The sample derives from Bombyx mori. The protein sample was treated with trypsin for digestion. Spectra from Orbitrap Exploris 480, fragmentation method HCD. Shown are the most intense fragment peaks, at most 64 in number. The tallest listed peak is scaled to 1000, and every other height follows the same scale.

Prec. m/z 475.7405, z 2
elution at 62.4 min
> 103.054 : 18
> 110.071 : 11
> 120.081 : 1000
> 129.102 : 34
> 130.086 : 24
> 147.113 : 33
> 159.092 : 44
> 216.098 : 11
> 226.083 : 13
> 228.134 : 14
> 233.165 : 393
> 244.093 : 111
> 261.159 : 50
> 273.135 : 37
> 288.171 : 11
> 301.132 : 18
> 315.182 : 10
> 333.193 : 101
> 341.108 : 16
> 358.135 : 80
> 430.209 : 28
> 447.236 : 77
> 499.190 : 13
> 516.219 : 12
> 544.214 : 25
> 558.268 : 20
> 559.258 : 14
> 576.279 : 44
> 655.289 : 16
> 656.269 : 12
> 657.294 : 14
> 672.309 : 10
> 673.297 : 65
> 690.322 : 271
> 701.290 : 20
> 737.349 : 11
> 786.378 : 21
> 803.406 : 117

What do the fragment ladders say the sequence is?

Precursor m/z 475.7405 at 2+ works out to 949.466 Da neutral mass.

y ladder (C-terminus first), start = water + proton (19.018):
y1 147.113: +128.095 = K
y2 333.193: +186.080 = W
y3 447.236: +114.043 = N
y4 576.279: +129.043 = E
y5 690.322: +114.043 = N
y6 803.406: +113.084 = L/I
From the last y ion to the whole peptide (MH+): 147.07 = F

Answer: the peptide is FLNENWK, with calculated mass 949.466 Da. The mass differences alone cannot distinguish L from I.

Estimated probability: 0.99
Ion assignments: y1 = 147.113 | y2 = 333.193 | y3 = 447.236 | y4 = 576.279 | y5 = 690.322 | y6 = 803.406 | b2 = 261.159 | y1-H2O = 129.102 | y1-NH3 = 130.086 | y2-H2O = 315.182 | y3-NH3 = 430.209 | y4-H2O = 558.268 | y4-NH3 = 559.258 | y5-H2O = 672.309 | y5-NH3 = 673.297 | y6-NH3 = 786.378 | a2 = 233.165 | internal NE-CO = 216.098 | internal NE-H2O = 226.083 | internal LN = 228.134 | internal NE = 244.093 | internal NW-CO = 273.135 | internal NW = 301.132 | internal NEN = 358.135 | internal NENW = 544.214 | Imm-F = 120.081 | Imm-W = 159.092